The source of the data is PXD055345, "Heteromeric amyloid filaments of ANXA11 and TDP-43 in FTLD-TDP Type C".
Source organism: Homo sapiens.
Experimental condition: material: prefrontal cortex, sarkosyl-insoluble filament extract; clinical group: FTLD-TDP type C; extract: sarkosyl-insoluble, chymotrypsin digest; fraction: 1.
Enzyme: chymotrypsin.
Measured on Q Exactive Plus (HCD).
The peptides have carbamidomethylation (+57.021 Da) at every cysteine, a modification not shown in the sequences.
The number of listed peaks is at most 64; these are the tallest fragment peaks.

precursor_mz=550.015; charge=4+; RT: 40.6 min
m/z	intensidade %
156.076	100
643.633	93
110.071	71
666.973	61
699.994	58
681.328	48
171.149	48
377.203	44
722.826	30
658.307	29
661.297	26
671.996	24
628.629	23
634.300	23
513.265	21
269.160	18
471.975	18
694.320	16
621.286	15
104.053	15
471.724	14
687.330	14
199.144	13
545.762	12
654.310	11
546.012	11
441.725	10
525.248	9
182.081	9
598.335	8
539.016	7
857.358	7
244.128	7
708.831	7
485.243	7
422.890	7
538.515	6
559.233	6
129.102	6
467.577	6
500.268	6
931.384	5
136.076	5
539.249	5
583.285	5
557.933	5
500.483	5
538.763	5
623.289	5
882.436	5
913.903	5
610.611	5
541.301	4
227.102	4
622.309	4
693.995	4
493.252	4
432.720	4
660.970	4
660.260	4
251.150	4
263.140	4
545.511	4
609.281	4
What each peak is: Imm-H = 110.071; y1 = 156.076; a2 = 171.149; b2 = 199.144; y2-18 = 251.150; y2 = 269.160; y6^2 = 377.203; y10^3 = 422.890; y7-18^2 = 432.720; y7^2 = 441.725; y15^4 = 471.724; y15^4 isotope = 471.975; int(EARQ) = 485.243; y16^4 = 500.483; y12^3 = 513.265; y17^4 = 525.248; precursor-18^4 = 545.511; precursor-17^4 = 545.762; precursor-17^4 isotope = 546.012; b14^3 = 557.933; y15^3 = 628.629; b16^3 = 643.633; b11^2 = 658.307; b6 = 660.260; y16^3 = 666.973; b17^3 = 681.328; y17^3 = 699.994; b12^2 = 722.826; y7 = 882.436; b8 = 931.384
Top candidate: VVDCADRDRIDEARQELH
ID confidence: 99%
Mods: only the fixed ones
Formula: C88H145N31O33S
Explained intensity: 73%
Backbone bonds with an ion: 10 of 17
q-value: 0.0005
Protein: ADP-ribosylation factor 6 (ARF6, P62330)
Residues: 87-104
Species: Homo sapiens
Cleavage: one end was not made by the enzyme